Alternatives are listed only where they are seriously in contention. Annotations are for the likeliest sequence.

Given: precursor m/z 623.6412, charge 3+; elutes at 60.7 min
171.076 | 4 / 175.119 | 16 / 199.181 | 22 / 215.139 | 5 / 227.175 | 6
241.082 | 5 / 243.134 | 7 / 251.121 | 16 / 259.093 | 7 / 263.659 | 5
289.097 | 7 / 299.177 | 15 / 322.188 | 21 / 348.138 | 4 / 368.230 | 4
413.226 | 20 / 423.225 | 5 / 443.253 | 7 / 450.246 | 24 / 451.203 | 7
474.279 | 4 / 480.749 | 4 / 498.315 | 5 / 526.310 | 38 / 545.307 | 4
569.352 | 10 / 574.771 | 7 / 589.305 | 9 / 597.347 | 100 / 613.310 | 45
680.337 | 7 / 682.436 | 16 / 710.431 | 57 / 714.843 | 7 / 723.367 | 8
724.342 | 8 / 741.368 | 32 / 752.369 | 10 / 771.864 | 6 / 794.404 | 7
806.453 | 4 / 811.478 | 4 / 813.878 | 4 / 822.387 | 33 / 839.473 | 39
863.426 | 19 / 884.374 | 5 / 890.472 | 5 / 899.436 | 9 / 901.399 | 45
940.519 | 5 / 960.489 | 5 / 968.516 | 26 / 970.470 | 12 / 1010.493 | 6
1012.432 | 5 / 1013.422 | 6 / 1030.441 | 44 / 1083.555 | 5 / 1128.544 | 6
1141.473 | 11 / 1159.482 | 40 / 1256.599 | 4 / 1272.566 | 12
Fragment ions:
| m/z | ion |
|---|---|
| 175.119 | y1 +R |
| 322.188 | y2 +F |
| 450.246 | y3 +Q |
| 613.310 | y4 +Y |
| 741.368 | y5 +Q |
| 901.399 | y6 +C(+57.02) |
| 451.203 | y6 2+ |
| 1030.441 | y7 +E |
| 1159.482 | y8 +E |
| 1272.566 | y9 +I |
| 413.226 | b4 |
| 526.310 | b5 +L |
| 263.659 | b5 2+ |
| 597.347 | b6 +A |
| 299.177 | b6 2+ |
| 710.431 | b7 +I |
| 839.473 | b8 +E |
| 968.516 | b9 +E |
| 1128.544 | b10 +C(+57.02) |
| 1256.599 | b11 +Q |
| 724.342 | y5-NH3 |
| 884.374 | y6-NH3 |
| 1012.432 | y7-H2O |
| 1013.422 | y7-NH3 |
| 1141.473 | y8-H2O |
| 498.315 | a5 |
| 569.352 | a6 |
| 682.436 | a7 |
| 811.478 | a8 |
| 940.519 | a9 |
| 215.139 | internal IE-CO |
| 241.082 | internal EE-H2O |
| 243.134 | internal IE |
| 259.093 | internal EE |
| 289.097 | internal C(+57.02)Q |
Rank 1: RGAQLAIEEC(+57.02)QYQFR
Confidence in the match: 99%
PTMs: carbamidomethylation on C10 | Elemental formula: C80H125N25O25S | Theoretical neutral mass: 1867.8999 Da | Precursor mass error: +1.0 ppm | Explained intensity: 74% | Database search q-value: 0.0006 | Protein's organism: Homo sapiens | Neutral mass: 1867.902 Da

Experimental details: The sample is from Homo sapiens. The protease here was trypsin. MS instrument: Orbitrap Fusion Lumos | fragmentation: HCD.